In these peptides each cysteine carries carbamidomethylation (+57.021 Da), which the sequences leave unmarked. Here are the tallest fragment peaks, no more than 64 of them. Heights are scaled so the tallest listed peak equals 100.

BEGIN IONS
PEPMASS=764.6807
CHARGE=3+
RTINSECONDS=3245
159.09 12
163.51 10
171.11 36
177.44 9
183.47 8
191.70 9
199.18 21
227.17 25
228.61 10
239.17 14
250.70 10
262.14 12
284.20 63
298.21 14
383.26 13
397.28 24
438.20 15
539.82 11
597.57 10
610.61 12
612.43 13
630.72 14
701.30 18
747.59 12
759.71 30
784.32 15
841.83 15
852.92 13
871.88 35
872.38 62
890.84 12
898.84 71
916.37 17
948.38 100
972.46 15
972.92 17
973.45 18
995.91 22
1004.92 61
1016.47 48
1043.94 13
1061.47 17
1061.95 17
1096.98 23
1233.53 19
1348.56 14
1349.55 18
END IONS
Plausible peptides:
1. VAILVDDM(+15.99)ADTCGTICHAADK	secure
Molecular formula: C93H154N26O35S3
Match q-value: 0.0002
Measured neutral mass: 2291.020 Da
Annotation: 948.38 y17++, 898.84 y16++, 284.20 b3, 1004.92 y18++, 171.11 b2, 227.17 internal IL, 397.28 b4, 1096.98 y20++, 995.91 y18-H2O++, 199.18 internal IL-CO, 1233.53 y11, 701.30 y6, 916.37 y17-CH4SO++, 1061.47 y19++, 972.92 y18-CH4SO++, 972.46 y9, 1348.56 y12, 298.21 internal AIL, 262.14 y2

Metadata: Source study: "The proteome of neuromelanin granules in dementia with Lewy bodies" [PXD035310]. Source organism: Homo sapiens. Peptides were produced with trypsin as the protease. Run on Orbitrap Fusion Lumos, fragmented with HCD.